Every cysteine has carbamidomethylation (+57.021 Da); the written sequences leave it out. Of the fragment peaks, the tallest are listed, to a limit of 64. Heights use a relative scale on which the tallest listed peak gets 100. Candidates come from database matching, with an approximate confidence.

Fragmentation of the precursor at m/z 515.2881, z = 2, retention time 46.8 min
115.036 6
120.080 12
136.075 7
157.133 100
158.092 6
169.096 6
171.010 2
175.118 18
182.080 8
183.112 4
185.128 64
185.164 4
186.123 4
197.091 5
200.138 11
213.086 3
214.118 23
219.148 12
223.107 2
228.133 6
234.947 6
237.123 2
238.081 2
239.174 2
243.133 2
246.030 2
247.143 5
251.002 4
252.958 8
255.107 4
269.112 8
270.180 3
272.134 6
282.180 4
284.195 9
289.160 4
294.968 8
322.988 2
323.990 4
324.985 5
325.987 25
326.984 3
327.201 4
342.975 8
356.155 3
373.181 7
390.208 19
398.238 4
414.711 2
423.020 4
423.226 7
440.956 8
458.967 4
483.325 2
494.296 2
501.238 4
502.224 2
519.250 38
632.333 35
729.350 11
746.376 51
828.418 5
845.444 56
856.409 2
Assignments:
  175.118 y1 +R
  289.160 y2 +N
  390.208 y3 +T
  519.250 y4 +E
  632.333 y5 +I
  746.376 y6 +N
  845.444 y7 +V
  423.226 y7++
  185.128 b2 +AI
  284.195 b3 +V
  398.238 b4 +N
  158.092 y1-NH3
  272.134 y2-NH3
  373.181 y3-NH3
  501.238 y4-H2O
  502.224 y4-NH3
  729.350 y6-NH3
  828.418 y7-NH3
  414.711 y7-NH3++
  494.296 b5-NH3
  157.133 a2
  186.123 internal VN-CO
  200.138 internal NI-CO
  214.118 internal VN
  228.133 internal NI
  243.133 internal IE
  327.201 internal IVN
Candidates, best first:
1. AIVNIETNR - 99%
Elemental formula: C43H76N14O15 | Bond coverage: 7 of 8 | Measured neutral mass: 1028.562 Da | Residues whose order the peaks leave open: A1-I2

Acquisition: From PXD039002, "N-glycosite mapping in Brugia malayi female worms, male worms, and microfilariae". Species: Brugia malayi. Enzymatic digestion was performed using trypsin. Measured on Q Exactive (HCD).